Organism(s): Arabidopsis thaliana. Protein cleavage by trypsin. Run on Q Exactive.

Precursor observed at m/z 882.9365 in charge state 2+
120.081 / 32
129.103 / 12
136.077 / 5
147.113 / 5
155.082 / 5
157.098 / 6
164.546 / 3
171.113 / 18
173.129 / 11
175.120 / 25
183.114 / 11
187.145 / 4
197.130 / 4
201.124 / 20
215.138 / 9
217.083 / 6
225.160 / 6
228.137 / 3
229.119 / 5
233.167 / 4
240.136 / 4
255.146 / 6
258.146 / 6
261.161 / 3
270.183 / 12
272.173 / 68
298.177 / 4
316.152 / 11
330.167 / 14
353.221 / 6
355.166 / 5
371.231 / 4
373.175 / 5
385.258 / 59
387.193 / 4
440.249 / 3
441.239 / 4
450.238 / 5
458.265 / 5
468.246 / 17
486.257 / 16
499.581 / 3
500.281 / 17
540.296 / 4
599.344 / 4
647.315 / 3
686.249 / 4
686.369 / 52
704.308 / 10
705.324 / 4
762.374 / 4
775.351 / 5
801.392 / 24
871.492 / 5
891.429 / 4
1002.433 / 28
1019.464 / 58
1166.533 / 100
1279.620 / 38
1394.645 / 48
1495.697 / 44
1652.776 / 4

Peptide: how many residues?
The peptide has 14 residues.

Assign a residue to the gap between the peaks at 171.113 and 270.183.
With a residue mass of 99.068, valine (V) matches the gap of 99.070.

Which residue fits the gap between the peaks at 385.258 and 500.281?
The interval measures 115.023 and matches aspartate (D), residue mass 115.027.

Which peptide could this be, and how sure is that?
1) LGVTDLFW[Dioxidation]DWDLPR (90%)

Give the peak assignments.
m/z 175.120: y1
m/z 272.173: y2
m/z 385.258: y3
m/z 500.281: y4
m/z 686.369: y5
m/z 801.392: y6
m/z 1019.464: y7
m/z 1166.533: y8
m/z 1279.620: y9
m/z 1394.645: y10
m/z 1495.697: y11
m/z 171.113: b2
m/z 270.183: b3
m/z 371.231: b4
m/z 486.257: b5
m/z 599.344: b6
m/z 255.146: y2-NH3
m/z 1002.433: y7-NH3
m/z 353.221: b4-H2O
m/z 468.246: b5-H2O
m/z 458.265: a5
m/z 129.103: internal GV-CO
m/z 157.098: internal GV
m/z 173.129: internal VT-CO
m/z 183.114: internal VT-H2O
m/z 201.124: internal VT
m/z 217.083: internal TD
m/z 229.119: internal DL
m/z 233.167: internal LF-CO
m/z 240.136: internal GVT-H2O
m/z 258.146: internal GVT
m/z 261.161: internal LF
m/z 316.152: internal VTD
m/z 330.167: internal TDL
m/z 373.175: internal GVTD
m/z 120.081: immonium F

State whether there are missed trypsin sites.
No missed cleavages.